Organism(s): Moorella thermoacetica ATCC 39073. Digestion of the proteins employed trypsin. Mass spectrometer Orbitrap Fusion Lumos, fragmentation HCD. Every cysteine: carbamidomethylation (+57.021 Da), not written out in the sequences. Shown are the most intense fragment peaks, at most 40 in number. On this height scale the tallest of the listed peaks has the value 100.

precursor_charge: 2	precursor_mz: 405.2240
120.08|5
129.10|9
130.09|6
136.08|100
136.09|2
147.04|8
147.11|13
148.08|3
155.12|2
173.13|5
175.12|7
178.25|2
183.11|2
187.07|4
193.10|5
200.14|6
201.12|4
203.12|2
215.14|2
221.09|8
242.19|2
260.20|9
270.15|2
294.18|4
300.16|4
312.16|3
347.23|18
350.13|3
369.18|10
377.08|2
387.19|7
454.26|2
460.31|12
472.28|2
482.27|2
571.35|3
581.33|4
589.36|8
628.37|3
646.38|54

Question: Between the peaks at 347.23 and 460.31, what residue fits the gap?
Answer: The distance between the peaks is 113.08, which fits the residue mass of leucine or isoleucine (L/I), 113.08.

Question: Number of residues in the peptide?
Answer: Length: 7 residues.

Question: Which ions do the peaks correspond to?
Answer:
147.11,y1
260.20,y2
347.23,y3
460.31,y4
589.36,y5
646.38,y6
221.09,b2
350.13,b3
129.10,y1-H2O
130.09,y1-NH3
242.19,y2-H2O
571.35,y5-H2O
628.37,y6-H2O
193.10,a2
173.13,internal-IS-CO
183.11,internal-IS-H2O
187.07,internal-GE
201.12,internal-IS
300.16,internal-GEI
387.19,internal-GEIS
136.08,Imm-Y

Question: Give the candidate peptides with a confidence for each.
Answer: YGEISLK (confidence 0.99)

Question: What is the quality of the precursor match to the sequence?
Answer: Against the calculated m/z of 405.2238, the error is +0.5 ppm.

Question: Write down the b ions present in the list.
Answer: b2 and b3.

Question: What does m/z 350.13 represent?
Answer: The peak at m/z 350.13 is the ion b3, which here means the first 3 residues (YGE), charge 1+.

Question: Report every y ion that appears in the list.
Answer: y1, y2, y3, y4, y5 and y6.